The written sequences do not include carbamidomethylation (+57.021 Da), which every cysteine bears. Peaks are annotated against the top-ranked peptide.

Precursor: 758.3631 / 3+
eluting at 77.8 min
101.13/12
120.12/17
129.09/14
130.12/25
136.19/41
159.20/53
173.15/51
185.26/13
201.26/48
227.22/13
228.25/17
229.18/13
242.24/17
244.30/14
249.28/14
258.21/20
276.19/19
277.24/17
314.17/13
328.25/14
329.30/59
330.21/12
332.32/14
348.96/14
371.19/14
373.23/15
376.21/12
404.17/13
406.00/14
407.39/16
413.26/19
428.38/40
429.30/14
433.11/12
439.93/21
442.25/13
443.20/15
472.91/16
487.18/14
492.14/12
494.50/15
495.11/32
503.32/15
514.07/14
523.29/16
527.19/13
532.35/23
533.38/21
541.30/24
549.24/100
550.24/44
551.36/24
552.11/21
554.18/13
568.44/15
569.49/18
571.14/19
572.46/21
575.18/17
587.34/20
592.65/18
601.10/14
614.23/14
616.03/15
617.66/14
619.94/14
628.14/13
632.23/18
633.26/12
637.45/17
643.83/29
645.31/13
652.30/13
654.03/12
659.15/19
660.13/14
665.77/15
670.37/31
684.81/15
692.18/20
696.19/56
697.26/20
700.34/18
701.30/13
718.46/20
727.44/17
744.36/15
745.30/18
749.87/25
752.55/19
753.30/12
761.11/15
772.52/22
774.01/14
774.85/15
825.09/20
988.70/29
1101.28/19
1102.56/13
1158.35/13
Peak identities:
y4 549.24
y5 +M[+15.9949] 696.19
y7^2+ +YE 495.11
y9^2+ +VL 601.10
y11^2+ +CW 774.01
b2 +SL 201.26
b3 +Q 329.30
b4 +V 428.38
b5 +L 541.30
b6 +E 670.37
b7 +G 727.44
a2 173.15
precursor-H2O^3+ 752.55
imm Y 136.19
imm W 159.20
b4 13C 429.30
y4 13C 550.24
y5 13C 697.26
Candidate peptides: {"SLQVLEGCWVLYEM[+15.9949]PNYR": "very high, 99%"}
Precursor error: +0.8 ppm; Matched intensity: 34%; Protein match: Gamma-crystallin C (Crygc, Q61597); Protein positions: 123-140; Organism: Mus musculus; Observed mass: 2272.067 Da

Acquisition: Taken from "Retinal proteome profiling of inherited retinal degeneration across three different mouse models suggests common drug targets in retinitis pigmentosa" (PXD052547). Source organism: Mus musculus. Conditions of this sample: material: retina; genotype: RhoP23H/WT heterozygous; health: retinitis pigmentosa model (autosomal dominant). Digestion: trypsin. MS/MS on Orbitrap Fusion Lumos, fragmentation by HCD. The fragment scans are low resolution (about ±0.5 m/z).